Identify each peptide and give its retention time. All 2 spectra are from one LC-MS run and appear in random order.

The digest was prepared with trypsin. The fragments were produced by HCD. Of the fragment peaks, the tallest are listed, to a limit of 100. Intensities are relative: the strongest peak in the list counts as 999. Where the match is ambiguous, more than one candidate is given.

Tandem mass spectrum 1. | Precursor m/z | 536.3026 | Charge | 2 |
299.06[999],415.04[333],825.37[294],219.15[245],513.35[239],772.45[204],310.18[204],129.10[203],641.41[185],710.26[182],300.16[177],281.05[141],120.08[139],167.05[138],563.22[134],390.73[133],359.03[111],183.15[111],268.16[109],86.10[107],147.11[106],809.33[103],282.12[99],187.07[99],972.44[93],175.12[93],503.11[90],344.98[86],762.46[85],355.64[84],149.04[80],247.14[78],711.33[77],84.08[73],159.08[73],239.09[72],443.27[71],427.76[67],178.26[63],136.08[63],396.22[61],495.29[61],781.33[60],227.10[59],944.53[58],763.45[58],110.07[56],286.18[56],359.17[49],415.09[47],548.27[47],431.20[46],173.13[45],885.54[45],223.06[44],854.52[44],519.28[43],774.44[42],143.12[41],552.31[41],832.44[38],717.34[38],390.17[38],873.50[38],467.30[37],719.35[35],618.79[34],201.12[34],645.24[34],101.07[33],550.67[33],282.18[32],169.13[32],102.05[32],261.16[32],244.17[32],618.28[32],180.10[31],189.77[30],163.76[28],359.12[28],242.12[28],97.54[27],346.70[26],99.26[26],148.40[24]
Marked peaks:
y1+ +K: 147.11
y4+ +PIR: 513.35
y5+ +Q: 641.41
y6+ +M: 772.45
y7+ +L: 885.54
y7++: 443.27
b2+ +DA: 187.07
b3+ +L: 300.16
b4+ +M: 431.20
y1-H2O+: 129.10
a2+: 159.08
Imm-K-NH3: 84.08
Imm-L/I: 86.10
Imm-Q: 101.07
Match: DALMQPIRK, confident, 99%
Recorded at 60.9 min

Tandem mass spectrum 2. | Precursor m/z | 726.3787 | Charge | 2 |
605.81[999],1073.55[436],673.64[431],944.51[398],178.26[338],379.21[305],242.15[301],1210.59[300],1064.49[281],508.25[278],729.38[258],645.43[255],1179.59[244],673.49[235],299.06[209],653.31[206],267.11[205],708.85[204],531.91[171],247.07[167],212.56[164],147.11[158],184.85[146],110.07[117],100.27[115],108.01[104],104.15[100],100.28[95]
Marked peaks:
y1+ +K: 147.11
y6+: 729.38
y8+ +SK: 944.51
y9+ +E: 1073.55
y10+ +H: 1210.59
y10++: 605.81
b2+ +LQ: 242.15
b3+ +H: 379.21
b4+ +E: 508.25
b9+: 1064.49
internal HE: 267.11
Imm-H: 110.07
Match: LQHESKPDEIQK, confident, 99%
Recorded at 39.9 min